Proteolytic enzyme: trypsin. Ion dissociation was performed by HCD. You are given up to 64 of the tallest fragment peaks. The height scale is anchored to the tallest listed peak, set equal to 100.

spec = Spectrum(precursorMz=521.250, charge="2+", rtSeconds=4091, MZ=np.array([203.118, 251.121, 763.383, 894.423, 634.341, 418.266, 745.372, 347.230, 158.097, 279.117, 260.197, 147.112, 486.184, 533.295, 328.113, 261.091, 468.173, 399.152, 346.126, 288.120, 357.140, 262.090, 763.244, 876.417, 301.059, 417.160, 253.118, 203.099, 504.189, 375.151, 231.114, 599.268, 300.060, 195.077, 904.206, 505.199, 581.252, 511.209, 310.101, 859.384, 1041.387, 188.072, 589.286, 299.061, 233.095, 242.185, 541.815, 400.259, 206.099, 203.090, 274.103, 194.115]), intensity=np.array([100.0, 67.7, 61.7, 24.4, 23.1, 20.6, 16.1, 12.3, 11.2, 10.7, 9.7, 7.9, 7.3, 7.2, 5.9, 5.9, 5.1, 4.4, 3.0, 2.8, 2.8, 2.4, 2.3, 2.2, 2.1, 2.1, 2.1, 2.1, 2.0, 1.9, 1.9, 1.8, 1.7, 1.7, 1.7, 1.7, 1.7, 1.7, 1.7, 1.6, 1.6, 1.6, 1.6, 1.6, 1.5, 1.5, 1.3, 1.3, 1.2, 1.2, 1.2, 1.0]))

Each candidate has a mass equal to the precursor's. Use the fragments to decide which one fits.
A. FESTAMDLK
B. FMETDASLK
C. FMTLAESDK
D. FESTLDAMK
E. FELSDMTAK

Option: B; peptide: FMETDASLK.

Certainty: 0.99
Peak identities:
147.112,y1
260.197,y2
347.230,y3
418.266,y4
533.295,y5
634.341,y6
763.383,y7
894.423,y8
279.117,b2
242.185,y2-H2O
400.259,y4-H2O
745.372,y7-H2O
876.417,y8-H2O
251.121,a2
233.095,int ME-CO
261.091,int ME
274.103,int DAS
288.120,int TDA
328.113,int ETD-H2O
346.126,int ETD
375.151,int TDAS
417.160,int ETDA